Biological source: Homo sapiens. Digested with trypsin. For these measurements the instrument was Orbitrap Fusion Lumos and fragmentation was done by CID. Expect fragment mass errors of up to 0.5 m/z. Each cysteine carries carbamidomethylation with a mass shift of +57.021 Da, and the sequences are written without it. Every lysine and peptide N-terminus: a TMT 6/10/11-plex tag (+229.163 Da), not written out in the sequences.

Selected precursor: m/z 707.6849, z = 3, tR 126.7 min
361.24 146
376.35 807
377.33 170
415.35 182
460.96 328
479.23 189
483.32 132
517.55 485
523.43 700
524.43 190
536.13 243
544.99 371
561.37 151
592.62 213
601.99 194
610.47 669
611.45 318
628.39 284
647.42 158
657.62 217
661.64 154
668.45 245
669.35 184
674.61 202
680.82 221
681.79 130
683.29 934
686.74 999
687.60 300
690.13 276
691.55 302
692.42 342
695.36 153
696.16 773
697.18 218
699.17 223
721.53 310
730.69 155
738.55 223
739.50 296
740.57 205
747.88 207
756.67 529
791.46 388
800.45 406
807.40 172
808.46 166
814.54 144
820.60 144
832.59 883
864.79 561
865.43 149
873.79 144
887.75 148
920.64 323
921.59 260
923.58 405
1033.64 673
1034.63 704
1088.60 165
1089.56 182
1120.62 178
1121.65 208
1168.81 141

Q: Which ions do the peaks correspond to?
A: 361.24 b1; 376.35 y1; 377.33 y1 iso1; 517.55 b7²⁺; 523.43 y2; 524.43 y2 iso1; 544.99 y7²⁺; 610.47 y3; 611.45 y3 iso1; 647.42 b4; 739.50 y4; 756.67 b11²⁺; 807.40 b5; 873.79 b13²⁺; 920.64 b6; 1033.64 b7; 1088.60 y7; 1120.62 b8

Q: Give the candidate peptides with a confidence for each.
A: MQSACLLSDM(+15.99)ESFK
ID confidence: 99%

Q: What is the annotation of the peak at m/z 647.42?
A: That's b4 at m/z 647.42, in other words the first 4 residues (MQSA), charge 1+.

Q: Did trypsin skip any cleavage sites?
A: No site was missed.

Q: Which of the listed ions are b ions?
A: b1, b4, b5, b6, b7, b8, b11 and b13.

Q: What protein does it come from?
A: Rab3 GTPase-activating protein catalytic subunit (RAB3GAP1, Q15042), residues 674 to 687.